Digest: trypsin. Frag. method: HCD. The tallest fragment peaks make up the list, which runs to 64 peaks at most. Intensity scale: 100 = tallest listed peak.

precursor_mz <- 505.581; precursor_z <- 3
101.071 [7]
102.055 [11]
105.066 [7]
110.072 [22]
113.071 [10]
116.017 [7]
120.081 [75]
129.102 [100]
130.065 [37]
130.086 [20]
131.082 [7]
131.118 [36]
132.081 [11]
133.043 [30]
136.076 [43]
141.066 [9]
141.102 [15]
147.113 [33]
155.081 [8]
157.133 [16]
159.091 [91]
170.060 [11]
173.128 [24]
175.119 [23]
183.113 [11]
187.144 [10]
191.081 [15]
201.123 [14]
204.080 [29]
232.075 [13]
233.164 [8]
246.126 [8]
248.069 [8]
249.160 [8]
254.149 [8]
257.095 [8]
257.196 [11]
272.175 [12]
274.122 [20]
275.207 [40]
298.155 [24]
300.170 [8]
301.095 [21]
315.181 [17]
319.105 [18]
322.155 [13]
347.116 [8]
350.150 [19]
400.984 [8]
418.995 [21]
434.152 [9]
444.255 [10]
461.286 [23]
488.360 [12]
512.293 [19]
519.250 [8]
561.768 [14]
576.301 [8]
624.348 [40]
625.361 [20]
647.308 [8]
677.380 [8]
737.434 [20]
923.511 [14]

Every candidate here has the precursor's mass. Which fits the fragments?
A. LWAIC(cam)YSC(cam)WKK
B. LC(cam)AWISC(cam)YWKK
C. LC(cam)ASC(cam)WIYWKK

Answer: C

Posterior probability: 99%
Explained peaks: 147.113 y1 +K; 275.207 y2 +K; 461.286 y3 +W; 624.348 y4 +Y; 737.434 y5 +I; 923.511 y6 +W; 274.122 b2 +LC(cam); 129.102 y1-H2O; 130.086 y1-NH3; 257.196 y2-H2O; 444.255 y3-NH3; 246.126 a2; 301.095 int(C(cam)AS-H2O); 319.105 int(C(cam)AS); 133.043 Imm-C(cam); 136.076 Imm-Y; 159.091 Imm-W